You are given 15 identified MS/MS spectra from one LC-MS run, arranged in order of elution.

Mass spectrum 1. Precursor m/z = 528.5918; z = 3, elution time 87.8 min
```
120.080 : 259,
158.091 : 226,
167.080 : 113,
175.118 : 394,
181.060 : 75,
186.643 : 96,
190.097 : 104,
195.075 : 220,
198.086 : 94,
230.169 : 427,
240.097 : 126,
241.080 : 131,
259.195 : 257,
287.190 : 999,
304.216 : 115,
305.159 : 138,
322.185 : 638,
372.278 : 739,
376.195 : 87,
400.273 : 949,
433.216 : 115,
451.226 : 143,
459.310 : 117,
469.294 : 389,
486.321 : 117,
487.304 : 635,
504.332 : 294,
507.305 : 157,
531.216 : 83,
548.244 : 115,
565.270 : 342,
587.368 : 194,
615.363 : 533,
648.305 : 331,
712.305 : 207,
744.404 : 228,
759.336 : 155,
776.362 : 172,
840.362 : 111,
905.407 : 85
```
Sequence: (+229.16)-GISQEQM(+15.99)NEFR [confident]
Order not fixed by the main ion series: none
Labelled peaks: 120.08 = imm. F, 158.09 = y1-NH3, 175.12 = y1, 230.17 = intact tag, 259.20 = a1, 287.19 = b1, 305.16 = y2-NH3, 322.19 = y2, 372.28 = a2, 400.27 = b2, 433.22 = y3-H2O, 451.23 = y3, 459.31 = a3, 469.29 = b3-H2O, 487.30 = b3, 548.24 = y4-NH3, 565.27 = y4, 587.37 = a4, 615.36 = b4, 648.31 = y5-CH4SO, 712.31 = y5, 744.40 = b5, 776.36 = y6-CH4SO, 840.36 = y6, 905.41 = y7-CH4SO

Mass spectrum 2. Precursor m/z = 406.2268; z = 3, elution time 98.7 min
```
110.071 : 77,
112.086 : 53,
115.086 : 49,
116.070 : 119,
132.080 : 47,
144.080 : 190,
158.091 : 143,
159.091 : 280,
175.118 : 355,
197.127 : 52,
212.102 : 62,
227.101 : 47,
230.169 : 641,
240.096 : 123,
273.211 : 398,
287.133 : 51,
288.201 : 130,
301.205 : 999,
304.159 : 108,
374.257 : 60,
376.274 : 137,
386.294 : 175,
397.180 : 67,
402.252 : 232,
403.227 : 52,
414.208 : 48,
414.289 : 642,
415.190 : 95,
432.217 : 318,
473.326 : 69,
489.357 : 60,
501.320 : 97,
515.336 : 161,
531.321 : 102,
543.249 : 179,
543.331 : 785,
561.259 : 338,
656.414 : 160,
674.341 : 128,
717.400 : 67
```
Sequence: (+229.16)-ALELEQER [confident]
Order not fixed by the main ion series: none
Labelled peaks: 112.09 = imm. R-NH3, 158.09 = y1-NH3, 175.12 = y1, 230.17 = intact tag, 273.21 = a1, 287.13 = y2-NH3, 301.21 = b1, 304.16 = y2, 386.29 = a2, 414.21 = y3-H2O, 414.29 = b2, 415.19 = y3-NH3, 432.22 = y3, 515.34 = a3, 543.25 = y4-H2O, 543.33 = b3, 561.26 = y4, 656.41 = b4, 674.34 = y5

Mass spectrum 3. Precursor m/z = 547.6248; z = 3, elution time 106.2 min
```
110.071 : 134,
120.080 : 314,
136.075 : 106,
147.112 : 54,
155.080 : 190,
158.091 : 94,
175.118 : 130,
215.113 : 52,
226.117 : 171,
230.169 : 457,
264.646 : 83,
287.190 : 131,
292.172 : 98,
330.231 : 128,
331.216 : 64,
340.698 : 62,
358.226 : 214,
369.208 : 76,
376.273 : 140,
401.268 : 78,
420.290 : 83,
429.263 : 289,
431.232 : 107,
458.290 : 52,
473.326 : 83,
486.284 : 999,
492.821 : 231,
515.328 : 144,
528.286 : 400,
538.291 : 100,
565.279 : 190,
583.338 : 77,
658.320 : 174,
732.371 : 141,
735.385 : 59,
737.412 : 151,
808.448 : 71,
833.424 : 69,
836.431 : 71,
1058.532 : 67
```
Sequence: (+229.16)-GAAGPPGATGFPGAAGR [confident]
Order not fixed by the main ion series: P6-G7, G10-F11, G13-G16
Labelled peaks: 120.08 = imm. F, 155.08 = internal GP, 158.09 = y1-NH3, 175.12 = y1, 215.11 = y2-NH3, 226.12 = internal AGP, 230.17 = intact tag, 264.65 = y6 2+, 287.19 = b1, 330.23 = a2, 358.23 = b2, 401.27 = a3, 429.26 = b3, 431.23 = y5, 458.29 = a4, 486.28 = b4, 528.29 = y6, 583.34 = b5, 732.37 = y8, 737.41 = b7, 808.45 = b8, 833.42 = y9, 1058.53 = y12

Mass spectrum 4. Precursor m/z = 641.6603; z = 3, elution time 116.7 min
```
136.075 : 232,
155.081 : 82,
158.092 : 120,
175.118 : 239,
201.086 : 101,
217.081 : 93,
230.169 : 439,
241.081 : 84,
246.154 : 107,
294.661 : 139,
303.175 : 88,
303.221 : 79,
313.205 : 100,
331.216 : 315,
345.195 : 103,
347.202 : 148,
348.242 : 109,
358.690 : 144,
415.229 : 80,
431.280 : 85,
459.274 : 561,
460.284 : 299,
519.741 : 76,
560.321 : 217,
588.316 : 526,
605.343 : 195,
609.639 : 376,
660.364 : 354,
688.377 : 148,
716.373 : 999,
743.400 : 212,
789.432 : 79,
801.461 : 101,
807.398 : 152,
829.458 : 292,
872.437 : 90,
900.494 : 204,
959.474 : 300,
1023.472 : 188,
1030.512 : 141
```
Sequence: (+229.16)-TQEQLASEM(+15.99)AELTAR [confident]
Order not fixed by the main ion series: S7-E8, A10-E11
Labelled peaks: 158.09 = y1-NH3, 175.12 = y1, 201.09 = internal AE, 217.08 = internal SE, 230.17 = intact tag, 246.15 = y2, 303.22 = a1, 331.22 = b1, 347.20 = y3, 431.28 = a2, 459.27 = b2, 460.28 = y4, 560.32 = a3, 588.32 = b3, 660.36 = y6, 688.38 = a4, 716.37 = b4, 743.40 = y7-CH4SO, 801.46 = a5, 807.40 = y7, 829.46 = b5, 872.44 = y8-CH4SO, 900.49 = b6, 959.47 = y9-CH4SO, 1023.47 = y9, 1030.51 = y10-CH4SO

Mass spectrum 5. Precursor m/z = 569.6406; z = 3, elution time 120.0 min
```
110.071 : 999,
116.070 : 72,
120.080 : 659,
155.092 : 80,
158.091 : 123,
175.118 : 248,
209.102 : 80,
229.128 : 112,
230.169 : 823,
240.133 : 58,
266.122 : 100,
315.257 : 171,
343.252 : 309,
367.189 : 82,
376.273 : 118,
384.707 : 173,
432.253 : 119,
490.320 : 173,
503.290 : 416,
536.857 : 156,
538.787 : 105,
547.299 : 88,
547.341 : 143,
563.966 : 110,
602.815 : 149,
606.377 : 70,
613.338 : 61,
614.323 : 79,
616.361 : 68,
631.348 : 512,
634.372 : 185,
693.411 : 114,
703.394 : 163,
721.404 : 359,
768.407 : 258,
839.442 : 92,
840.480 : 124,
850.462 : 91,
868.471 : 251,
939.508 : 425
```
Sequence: (+229.16)-LFGSSFAHQASVAR [confident]
Protein's organism: Rattus norvegicus; Order not fixed by the main ion series: S11-A13
Labelled peaks: 110.07 = imm. H, 120.08 = imm. F, 158.09 = y1-NH3, 175.12 = y1, 209.10 = internal AH, 229.13 = y2-NH3, 230.17 = intact tag, 266.12 = internal HQ, 315.26 = a1, 343.25 = b1, 384.71 = y7 2+, 432.25 = y4, 490.32 = b2, 503.29 = y5, 538.79 = b8 2+, 547.34 = b3, 563.97 = precursor-NH3 3+, 602.82 = b9 2+, 606.38 = a4, 613.34 = y6-H2O, 614.32 = y6-NH3, 616.36 = b4-H2O, 631.35 = y6, 634.37 = b4, 693.41 = a5, 703.39 = b5-H2O, 721.40 = b5, 768.41 = y7, 839.44 = y8, 840.48 = a6, 850.46 = b6-H2O, 868.47 = b6, 939.51 = b7

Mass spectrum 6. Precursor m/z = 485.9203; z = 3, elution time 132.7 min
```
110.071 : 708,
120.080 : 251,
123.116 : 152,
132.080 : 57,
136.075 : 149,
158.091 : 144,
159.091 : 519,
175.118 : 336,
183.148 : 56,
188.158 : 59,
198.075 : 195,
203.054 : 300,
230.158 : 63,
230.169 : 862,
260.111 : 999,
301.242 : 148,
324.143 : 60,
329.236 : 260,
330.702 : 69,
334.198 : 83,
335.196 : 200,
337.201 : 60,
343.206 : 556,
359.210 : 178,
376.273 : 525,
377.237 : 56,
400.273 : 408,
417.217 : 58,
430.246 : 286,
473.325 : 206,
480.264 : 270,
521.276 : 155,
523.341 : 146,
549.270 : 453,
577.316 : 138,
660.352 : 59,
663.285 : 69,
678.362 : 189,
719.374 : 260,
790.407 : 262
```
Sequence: (+229.16)-VAC(+45.99)IGAWHPAR [confident]
Order not fixed by the main ion series: I4-G5, P9-A10
Labelled peaks: 110.07 = imm. H, 158.09 = y1-NH3, 159.09 = imm. W, 175.12 = y1, 230.17 = intact tag, 301.24 = a1, 324.14 = internal WH, 329.24 = b1, 343.21 = y3, 400.27 = b2, 480.26 = y4, 521.28 = a3, 549.27 = b3, 719.37 = b5, 790.41 = b6
Likely interfering peptide: (+229.16)-EAFTIMDQNR (3+), giving 417.22 = y3, 430.25 = b2, 577.32 = b3, 663.29 = y5, 678.36 = b4

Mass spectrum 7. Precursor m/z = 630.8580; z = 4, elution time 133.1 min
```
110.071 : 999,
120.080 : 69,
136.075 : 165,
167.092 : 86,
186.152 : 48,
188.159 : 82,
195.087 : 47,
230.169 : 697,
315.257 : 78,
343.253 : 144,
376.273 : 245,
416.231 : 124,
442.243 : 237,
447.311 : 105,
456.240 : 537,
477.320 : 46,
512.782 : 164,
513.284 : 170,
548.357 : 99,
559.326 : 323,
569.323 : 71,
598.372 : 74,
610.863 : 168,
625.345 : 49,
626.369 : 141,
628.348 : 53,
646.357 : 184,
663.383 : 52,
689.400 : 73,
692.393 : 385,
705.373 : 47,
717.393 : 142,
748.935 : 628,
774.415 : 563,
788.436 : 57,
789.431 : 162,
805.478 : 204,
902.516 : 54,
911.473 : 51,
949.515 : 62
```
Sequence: (+229.16)-ITDSAGHILYAK(+229.16)EDATK(+229.16) [confident]
Order not fixed by the main ion series: T2-D3, A11-E13
Labelled peaks: 110.07 = imm. H, 136.08 = imm. Y, 167.09 = internal GH-CO, 195.09 = internal GH, 230.17 = intact tag, 315.26 = a1, 343.25 = b1, 376.27 = y1, 456.24 = b7 2+, 477.32 = y2, 512.78 = b8 2+, 513.28 = b8 2+ isotope, 548.36 = y3, 559.33 = b3, 569.32 = b9 2+, 610.86 = y7 2+, 628.35 = b4-H2O, 646.36 = b4, 663.38 = y4, 689.40 = a5, 692.39 = y8 2+, 717.39 = b5, 748.94 = y9 2+, 774.42 = b6, 805.48 = y10 2+, 902.52 = y12 2+, 911.47 = b7

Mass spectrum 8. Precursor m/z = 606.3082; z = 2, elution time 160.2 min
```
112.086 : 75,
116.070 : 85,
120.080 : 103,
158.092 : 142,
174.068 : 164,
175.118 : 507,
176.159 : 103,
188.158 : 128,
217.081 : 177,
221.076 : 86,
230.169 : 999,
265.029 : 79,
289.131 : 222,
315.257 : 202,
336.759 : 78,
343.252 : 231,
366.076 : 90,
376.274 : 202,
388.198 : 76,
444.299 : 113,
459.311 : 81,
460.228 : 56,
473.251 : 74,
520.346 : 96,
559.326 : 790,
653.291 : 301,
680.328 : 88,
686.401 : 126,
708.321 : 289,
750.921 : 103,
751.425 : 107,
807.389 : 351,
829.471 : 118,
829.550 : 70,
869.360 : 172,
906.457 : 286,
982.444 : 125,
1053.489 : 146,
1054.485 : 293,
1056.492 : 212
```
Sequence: (+229.16)-LTDC(+45.99)VVMR [confident]
Order not fixed by the main ion series: none
Labelled peaks: 112.09 = imm. R-NH3, 158.09 = y1-NH3, 175.12 = y1, 217.08 = internal TD, 230.17 = intact tag, 265.03 = internal DC(+45.99), 289.13 = y2-NH3, 315.26 = a1, 343.25 = b1, 366.08 = internal TDC(+45.99), 388.20 = y3-NH3, 444.30 = b2, 559.33 = b3, 653.29 = y5, 680.33 = a4, 708.32 = b4, 807.39 = b5, 869.36 = y7, 906.46 = b6

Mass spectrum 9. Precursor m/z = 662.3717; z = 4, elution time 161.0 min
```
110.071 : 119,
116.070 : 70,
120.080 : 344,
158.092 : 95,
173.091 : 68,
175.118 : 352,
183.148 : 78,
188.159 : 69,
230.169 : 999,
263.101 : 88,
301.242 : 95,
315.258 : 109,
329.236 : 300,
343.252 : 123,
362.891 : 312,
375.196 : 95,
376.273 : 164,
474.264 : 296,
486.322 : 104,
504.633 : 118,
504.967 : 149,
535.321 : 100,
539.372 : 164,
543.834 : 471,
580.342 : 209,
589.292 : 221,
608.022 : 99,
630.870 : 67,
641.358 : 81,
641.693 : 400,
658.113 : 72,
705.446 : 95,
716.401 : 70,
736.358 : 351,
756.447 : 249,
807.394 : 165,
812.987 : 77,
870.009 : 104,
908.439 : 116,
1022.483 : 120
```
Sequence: (+229.16)-LRK(+229.16)DDPLTNLNTAFDVAER [fairly confident]
Order not fixed by the main ion series: R2-D4, P6-N9, A17-E18
Labelled peaks: 120.08 = imm. F, 158.09 = y1-NH3, 173.09 = internal TA, 175.12 = y1, 230.17 = intact tag, 263.10 = internal FD, 315.26 = a1, 343.25 = b1, 362.89 = b5 3+, 375.20 = y3, 474.26 = y4, 486.32 = b4 2+, 504.63 = b9 3+, 504.97 = b9 3+ isotope, 535.32 = b5-NH3 2+, 543.83 = b5 2+, 580.34 = b11 3+, 589.29 = y5, 658.11 = precursor-NH3 4+, 736.36 = y6, 756.45 = b9 2+, 807.39 = y7, 812.99 = b10 2+, 870.01 = b11 2+, 908.44 = y8, 1022.48 = y9

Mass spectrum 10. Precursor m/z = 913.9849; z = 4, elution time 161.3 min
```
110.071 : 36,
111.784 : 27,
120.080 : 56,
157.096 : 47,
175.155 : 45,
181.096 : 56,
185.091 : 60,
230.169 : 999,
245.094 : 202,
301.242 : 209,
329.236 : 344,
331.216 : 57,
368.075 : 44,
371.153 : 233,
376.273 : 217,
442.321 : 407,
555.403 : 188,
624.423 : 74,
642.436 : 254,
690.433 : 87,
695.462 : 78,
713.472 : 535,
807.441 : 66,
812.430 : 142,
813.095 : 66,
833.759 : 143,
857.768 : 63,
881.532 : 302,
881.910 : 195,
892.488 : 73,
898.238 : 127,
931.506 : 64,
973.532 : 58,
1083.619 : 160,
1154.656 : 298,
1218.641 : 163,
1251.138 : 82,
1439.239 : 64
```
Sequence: (+229.16)-VIISAPSADAPM(+15.99)FVM(+15.99)GVNHEK(+229.16)YDNSLK(+229.16) [fairly confident]
Order not fixed by the main ion series: P6-D9, P11-M15, G16-D23, N24-L26
Labelled peaks: 110.07 = imm. H, 120.08 = imm. F, 157.10 = internal GV, 185.09 = internal PS, 230.17 = intact tag, 245.09 = internal PM(+15.99), 301.24 = a1, 329.24 = b1, 371.15 = internal PSAD, 376.27 = y1, 442.32 = b2, 555.40 = b3, 624.42 = b4-H2O, 642.44 = b4, 690.43 = y4, 695.46 = b5-H2O, 713.47 = b5, 833.76 = y17 3+, 931.51 = y12 2+, 1083.62 = b9, 1154.66 = b10

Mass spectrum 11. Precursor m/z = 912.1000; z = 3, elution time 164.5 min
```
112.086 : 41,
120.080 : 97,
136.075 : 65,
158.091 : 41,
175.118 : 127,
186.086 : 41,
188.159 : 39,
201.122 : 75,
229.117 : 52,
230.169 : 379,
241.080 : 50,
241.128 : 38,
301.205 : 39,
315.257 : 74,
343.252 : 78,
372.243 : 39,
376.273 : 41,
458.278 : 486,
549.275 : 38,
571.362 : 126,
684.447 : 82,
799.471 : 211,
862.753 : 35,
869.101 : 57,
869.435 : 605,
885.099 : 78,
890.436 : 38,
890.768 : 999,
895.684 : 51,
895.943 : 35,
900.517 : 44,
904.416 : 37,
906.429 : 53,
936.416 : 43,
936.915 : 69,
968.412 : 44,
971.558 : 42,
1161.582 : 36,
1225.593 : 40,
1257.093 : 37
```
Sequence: (+229.16)-LDILDTAGQEEFGAM(+15.99)REQYM(+15.99)R [fairly confident]
Order not fixed by the main ion series: G8-M20
Labelled peaks: 112.09 = imm. R-NH3, 120.08 = imm. F, 136.08 = imm. Y, 158.09 = y1-NH3, 175.12 = y1, 230.17 = intact tag, 315.26 = a1, 343.25 = b1, 458.28 = b2, 549.28 = y4-CH4SO, 571.36 = b3, 684.45 = b4, 799.47 = b5, 890.77 = precursor-CH4SO 3+, 900.52 = b6, 906.43 = precursor-NH3 3+, 936.42 = y16-CH4SO 2+, 936.92 = y16-CH4SO 2+ isotope, 968.41 = y16 2+, 971.56 = b7

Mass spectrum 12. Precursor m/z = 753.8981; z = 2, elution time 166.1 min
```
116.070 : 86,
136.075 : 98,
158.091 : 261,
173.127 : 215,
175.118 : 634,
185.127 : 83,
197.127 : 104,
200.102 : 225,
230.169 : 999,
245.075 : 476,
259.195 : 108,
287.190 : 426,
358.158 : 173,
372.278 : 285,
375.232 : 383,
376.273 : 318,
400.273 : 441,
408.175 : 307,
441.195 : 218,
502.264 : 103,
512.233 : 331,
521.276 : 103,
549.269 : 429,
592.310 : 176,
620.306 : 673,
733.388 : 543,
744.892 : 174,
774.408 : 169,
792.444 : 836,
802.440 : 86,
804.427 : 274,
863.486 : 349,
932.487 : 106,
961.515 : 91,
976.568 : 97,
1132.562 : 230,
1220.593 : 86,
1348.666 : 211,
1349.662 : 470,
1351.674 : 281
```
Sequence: (+229.16)-GLC(+45.99)AIAQAESLR [confident]
Order not fixed by the main ion series: A8-E9, S10-L11
Labelled peaks: 158.09 = y1-NH3, 175.12 = y1, 185.13 = internal AI, 200.10 = internal AQ, 230.17 = intact tag, 259.20 = a1, 287.19 = b1, 372.28 = a2, 375.23 = y3, 400.27 = b2, 521.28 = a3, 549.27 = b3, 592.31 = a4, 620.31 = b4, 733.39 = b5, 744.89 = precursor-H2O 2+, 774.41 = y7, 804.43 = b6, 932.49 = b7, 1132.56 = b9

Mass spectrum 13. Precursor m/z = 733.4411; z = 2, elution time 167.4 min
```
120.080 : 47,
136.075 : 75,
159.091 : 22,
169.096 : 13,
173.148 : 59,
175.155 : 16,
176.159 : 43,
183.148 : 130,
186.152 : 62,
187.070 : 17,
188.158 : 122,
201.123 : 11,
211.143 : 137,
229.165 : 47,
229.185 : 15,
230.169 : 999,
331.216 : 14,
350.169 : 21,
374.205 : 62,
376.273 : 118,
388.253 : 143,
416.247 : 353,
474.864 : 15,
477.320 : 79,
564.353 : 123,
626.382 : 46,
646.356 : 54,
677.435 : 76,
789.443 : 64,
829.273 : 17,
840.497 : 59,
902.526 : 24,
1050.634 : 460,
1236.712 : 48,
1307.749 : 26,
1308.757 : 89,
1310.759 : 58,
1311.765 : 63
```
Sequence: (+229.16)-WPLYLSTK(+229.16) [confident]
Order not fixed by the main ion series: P2-L3
Labelled peaks: 136.08 = imm. Y, 159.09 = imm. W, 183.15 = internal PL-CO, 201.12 = internal LS, 211.14 = internal PL, 230.17 = intact tag, 374.21 = internal PLY, 376.27 = y1, 388.25 = a1, 416.25 = b1, 477.32 = y2, 564.35 = y3, 626.38 = b3, 677.44 = y4, 789.44 = b4, 840.50 = y5, 902.53 = b5, 1050.63 = y7

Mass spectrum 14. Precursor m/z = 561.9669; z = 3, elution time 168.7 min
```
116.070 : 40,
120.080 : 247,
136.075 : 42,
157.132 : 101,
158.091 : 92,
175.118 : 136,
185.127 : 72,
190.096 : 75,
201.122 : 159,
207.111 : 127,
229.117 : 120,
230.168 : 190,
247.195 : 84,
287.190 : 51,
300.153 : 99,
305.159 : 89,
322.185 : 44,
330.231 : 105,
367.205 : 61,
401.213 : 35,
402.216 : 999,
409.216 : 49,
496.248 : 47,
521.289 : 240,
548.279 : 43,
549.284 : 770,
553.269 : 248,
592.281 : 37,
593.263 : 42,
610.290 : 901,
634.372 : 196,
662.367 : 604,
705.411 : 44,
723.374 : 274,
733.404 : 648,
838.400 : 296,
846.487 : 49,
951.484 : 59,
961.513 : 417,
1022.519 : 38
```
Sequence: (+229.16)-GDFIALDLGGSSFR [confident]
Order not fixed by the main ion series: none
Labelled peaks: 120.08 = imm. F, 157.13 = internal IA-CO, 158.09 = y1-NH3, 175.12 = y1, 185.13 = internal IA, 201.12 = internal LD-CO, 229.12 = internal LD, 230.17 = intact tag, 287.19 = b1, 300.15 = internal ALD, 305.16 = y2-NH3, 322.19 = y2, 402.22 = b2, 409.22 = y3, 496.25 = y4, 521.29 = a3, 549.28 = b3, 553.27 = y5, 592.28 = y6-H2O, 593.26 = y6-NH3, 610.29 = y6, 634.37 = a4, 662.37 = b4, 705.41 = a5, 723.37 = y7, 733.40 = b5, 838.40 = y8, 846.49 = b6, 951.48 = y9, 961.51 = b7, 1022.52 = y10

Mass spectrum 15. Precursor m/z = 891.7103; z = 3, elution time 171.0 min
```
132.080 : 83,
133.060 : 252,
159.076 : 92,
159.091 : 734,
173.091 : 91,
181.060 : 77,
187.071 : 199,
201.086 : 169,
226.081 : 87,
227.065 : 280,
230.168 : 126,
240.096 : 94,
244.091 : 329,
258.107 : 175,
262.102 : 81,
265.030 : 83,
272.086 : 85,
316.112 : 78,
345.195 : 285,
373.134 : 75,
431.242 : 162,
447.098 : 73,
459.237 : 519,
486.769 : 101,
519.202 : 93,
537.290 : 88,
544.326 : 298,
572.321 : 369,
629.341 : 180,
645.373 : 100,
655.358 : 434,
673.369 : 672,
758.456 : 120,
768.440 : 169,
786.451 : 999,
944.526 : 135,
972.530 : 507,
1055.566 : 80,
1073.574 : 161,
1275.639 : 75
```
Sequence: (+229.16)-DNLTLWTSDSAGEEC(+45.99)DAAEGAEN [fairly confident]
Order not fixed by the main ion series: S8-D9, S10-A18, E19-A21
Labelled peaks: 133.06 = y1, 159.08 = internal SA, 159.09 = imm. W, 173.09 = internal AE-CO, 187.07 = internal GE, 201.09 = internal AE, 230.17 = intact tag, 240.10 = internal AGE-H2O, 244.09 = y2-H2O, 258.11 = internal AGE, 262.10 = y2, 265.03 = internal C(+45.99)D, 316.11 = y3-NH3, 345.20 = b1, 373.13 = y4-NH3, 431.24 = a2, 459.24 = b2, 519.20 = y5, 544.33 = a3, 572.32 = b3, 645.37 = a4, 655.36 = b4-H2O, 673.37 = b4, 758.46 = a5, 768.44 = b5-H2O, 786.45 = b5, 972.53 = b6, 1055.57 = b7-H2O, 1073.57 = b7, 1275.64 = b9

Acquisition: Species listed for the study: Mus musculus and Rattus norvegicus. Proteins digested with trypsin, TMT 10-plex labelled, pooled, high-pH RP fractionated; biotinylated (formerly S-nitrosated) peptides enriched by avidin affinity; nano-LC C18 on Orbitrap, data-dependent CID MS/MS. Enzyme: trypsin. The spectra were recorded on Q Exactive HF.